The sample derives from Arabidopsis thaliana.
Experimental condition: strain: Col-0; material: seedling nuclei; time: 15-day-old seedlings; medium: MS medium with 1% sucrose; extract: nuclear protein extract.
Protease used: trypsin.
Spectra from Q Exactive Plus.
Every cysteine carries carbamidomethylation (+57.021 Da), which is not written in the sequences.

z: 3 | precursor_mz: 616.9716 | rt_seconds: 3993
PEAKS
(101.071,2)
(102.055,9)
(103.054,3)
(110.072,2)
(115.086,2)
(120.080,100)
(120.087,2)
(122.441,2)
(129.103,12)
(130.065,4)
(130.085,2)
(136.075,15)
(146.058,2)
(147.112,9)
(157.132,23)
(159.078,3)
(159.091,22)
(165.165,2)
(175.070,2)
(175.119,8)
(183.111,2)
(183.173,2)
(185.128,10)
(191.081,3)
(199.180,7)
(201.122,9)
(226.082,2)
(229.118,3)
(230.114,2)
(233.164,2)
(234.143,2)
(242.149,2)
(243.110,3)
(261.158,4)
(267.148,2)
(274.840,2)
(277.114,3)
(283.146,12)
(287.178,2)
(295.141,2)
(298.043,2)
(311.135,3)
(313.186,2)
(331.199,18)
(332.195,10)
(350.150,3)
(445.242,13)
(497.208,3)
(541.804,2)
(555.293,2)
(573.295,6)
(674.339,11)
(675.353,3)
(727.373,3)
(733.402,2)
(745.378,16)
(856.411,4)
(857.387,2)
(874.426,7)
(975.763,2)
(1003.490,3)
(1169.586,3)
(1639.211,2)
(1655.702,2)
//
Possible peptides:
#1 ALFYWFFEATQNPSK [99%]
Theoretical neutral mass: 1847.8883 Da | Precursor error: +2.5 ppm | Bonds covered: 10 of 14 | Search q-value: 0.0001 | Residues the ladder does not order: A1-L2, Y4-F7
Fragment ions: 147.112 is y1, 234.143 is y2, 331.199 is y3, 445.242 is y4, 573.295 is y5, 674.339 is y6, 745.378 is y7, 874.426 is y8, 185.128 is b2, 332.195 is b3, 129.103 is y1-H2O, 130.085 is y1-NH3, 313.186 is y3-H2O, 555.293 is y5-H2O, 727.373 is y7-H2O, 856.411 is y8-H2O, 857.387 is y8-NH3, 1003.490 is y9-H2O, 157.132 is a2, 230.114 is int(TQ), 233.164 is int(LF-CO), 261.158 is int(LF), 267.148 is int(FF-CO), 277.114 is int(FE), 295.141 is int(FF), 311.135 is int(FY), 350.150 is int(YW), 101.071 is imm(Q), 102.055 is imm(E), 120.080 is imm(F), 136.075 is imm(Y), 159.091 is imm(W)